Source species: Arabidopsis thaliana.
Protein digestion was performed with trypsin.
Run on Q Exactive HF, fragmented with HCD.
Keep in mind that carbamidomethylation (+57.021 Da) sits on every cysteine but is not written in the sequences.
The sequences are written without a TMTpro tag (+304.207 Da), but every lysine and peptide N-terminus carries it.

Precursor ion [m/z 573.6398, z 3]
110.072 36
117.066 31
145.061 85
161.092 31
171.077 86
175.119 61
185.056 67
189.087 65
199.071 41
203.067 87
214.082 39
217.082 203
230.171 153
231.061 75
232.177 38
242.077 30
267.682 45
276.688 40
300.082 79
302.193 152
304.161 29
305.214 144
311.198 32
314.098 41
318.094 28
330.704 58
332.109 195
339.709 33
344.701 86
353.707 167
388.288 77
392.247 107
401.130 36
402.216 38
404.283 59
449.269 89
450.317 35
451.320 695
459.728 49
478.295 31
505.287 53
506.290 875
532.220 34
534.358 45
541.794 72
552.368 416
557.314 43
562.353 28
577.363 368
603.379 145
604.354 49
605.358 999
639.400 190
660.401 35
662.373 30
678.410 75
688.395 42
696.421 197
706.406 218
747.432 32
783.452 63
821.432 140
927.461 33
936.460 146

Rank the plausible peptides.
SGGVTDDSGSTK, almost certain

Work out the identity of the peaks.
int SG-CO = 117.066, int SG = 145.061, int ST-CO = 161.092, int ST-H2O = 171.077, int DS-H2O = 185.056, int ST = 189.087, int TD-H2O = 199.071, int DS = 203.067, int TD = 217.082, int DD = 231.061, y2-H2O(2+) = 267.682, y2(2+) = 276.688, int DDS-H2O = 300.082, intact tag = 305.214, y3-H2O(2+) = 311.198, int TDD-H2O = 314.098, int DDS = 318.094, int TDD = 332.109, y4-H2O(2+) = 339.709, b1 = 392.247, b2 = 449.269, y1 = 451.320, a3 = 478.295, b3 = 506.290, y2-H2O = 534.358, y2 = 552.368, a4 = 577.363, b4 = 605.358, y3 = 639.400, y4-H2O = 678.410, b5-H2O = 688.395, y4 = 696.421, b5 = 706.406, y5 = 783.452, b6 = 821.432, b7 = 936.460

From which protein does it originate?
Fasciclin-like arabinogalactan protein 9 (FLA9, Q9ZWA8), residues 203 to 214; number of other genes with the same peptide: 1.

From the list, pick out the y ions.
y1, y2, y3, y4 and y5.

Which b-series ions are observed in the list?
b1, b2, b3, b4, b5, b6 and b7.

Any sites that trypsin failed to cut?
No.